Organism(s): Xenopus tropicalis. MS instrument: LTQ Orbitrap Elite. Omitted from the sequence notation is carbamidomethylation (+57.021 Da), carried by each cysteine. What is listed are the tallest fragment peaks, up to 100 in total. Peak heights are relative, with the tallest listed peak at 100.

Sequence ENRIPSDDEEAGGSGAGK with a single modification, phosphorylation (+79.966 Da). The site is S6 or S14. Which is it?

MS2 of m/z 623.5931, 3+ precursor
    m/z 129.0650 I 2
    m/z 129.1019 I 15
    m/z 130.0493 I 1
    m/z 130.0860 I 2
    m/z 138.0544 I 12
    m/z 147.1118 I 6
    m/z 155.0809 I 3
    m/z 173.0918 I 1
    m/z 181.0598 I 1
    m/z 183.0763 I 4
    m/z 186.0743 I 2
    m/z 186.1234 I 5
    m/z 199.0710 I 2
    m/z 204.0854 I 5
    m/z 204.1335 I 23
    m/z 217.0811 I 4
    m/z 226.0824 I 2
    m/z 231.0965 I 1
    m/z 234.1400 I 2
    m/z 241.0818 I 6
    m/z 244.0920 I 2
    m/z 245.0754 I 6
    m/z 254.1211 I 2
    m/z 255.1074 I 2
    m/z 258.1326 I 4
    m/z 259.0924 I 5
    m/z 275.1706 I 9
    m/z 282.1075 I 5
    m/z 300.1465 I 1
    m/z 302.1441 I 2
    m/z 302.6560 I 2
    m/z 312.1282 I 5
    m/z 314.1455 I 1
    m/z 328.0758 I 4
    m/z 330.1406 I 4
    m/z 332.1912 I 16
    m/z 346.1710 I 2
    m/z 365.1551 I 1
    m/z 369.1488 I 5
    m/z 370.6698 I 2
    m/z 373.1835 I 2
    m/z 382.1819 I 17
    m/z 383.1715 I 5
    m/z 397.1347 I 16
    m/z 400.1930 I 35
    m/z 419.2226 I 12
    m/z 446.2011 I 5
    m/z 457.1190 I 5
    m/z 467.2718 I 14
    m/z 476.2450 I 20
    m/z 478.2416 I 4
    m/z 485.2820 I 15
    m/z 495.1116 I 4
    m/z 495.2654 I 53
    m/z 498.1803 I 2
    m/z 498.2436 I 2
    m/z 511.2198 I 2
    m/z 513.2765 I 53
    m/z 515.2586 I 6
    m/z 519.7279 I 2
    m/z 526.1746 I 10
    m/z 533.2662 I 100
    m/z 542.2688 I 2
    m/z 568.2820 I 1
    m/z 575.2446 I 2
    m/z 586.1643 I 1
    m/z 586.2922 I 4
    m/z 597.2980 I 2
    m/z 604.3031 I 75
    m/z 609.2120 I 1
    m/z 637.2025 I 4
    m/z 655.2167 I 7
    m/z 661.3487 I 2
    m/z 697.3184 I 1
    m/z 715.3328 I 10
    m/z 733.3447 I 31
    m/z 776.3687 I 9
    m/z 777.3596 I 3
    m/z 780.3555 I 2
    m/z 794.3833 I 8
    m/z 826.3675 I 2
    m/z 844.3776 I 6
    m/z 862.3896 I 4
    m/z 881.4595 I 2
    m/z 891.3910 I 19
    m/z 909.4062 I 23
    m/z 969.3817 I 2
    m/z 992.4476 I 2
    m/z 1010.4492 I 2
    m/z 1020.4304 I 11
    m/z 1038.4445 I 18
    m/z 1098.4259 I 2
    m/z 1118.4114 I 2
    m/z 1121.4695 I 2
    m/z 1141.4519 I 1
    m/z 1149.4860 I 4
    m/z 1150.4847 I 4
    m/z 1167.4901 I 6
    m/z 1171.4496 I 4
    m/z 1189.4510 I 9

When tested against y7 at 533.2662, y8 at 604.3031 and y9 at 733.3447, the placement at S6 holds and the placement at S14 does not. Answer: S6 (ENRIPS[Phospho]DDEEAGGSGAGK).

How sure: 99%
Explained peaks: 533.2662 (y7); 604.3031 (y8); 513.2765 (b4); 495.2654 (b4-H2O); 400.1930 (b3); 733.3447 (y9); 204.1335 (y2); 909.4062 (b8-H3PO4); 476.2450 (y6); 1038.4445 (b9-H3PO4); 382.1819 (b3-H2O); 332.1912 (y4); 129.1019 (y1-H2O); 485.2820 (a4); 419.2226 (y5); 715.3328 (y9-H2O); 275.1706 (y3); 794.3833 (b7-H3PO4); 245.0754 (DE internal); 515.2586 (y7-H2O); 147.1118 (y1); 844.3776 (y10-H2O); 1167.4901 (b10-H3PO4); 241.0818 (EE-H2O internal); 259.0924 (EE internal); 186.1234 (y2-H2O); 862.3896 (y10); 495.1116 (PS[Phospho]DD internal); 217.0811 (DE-CO internal); 258.1326 (y7-H2O 2+); 586.2922 (y8-H2O); 519.7279 (b9-H3PO4 2+); 226.0824 (b2-H2O); 1118.4114 (b9-H2O); 129.0650 (AG internal); 130.0860 (y1-NH3); 244.0920 (b2); 302.6560 (y8 2+); 231.0965 (EE-CO internal)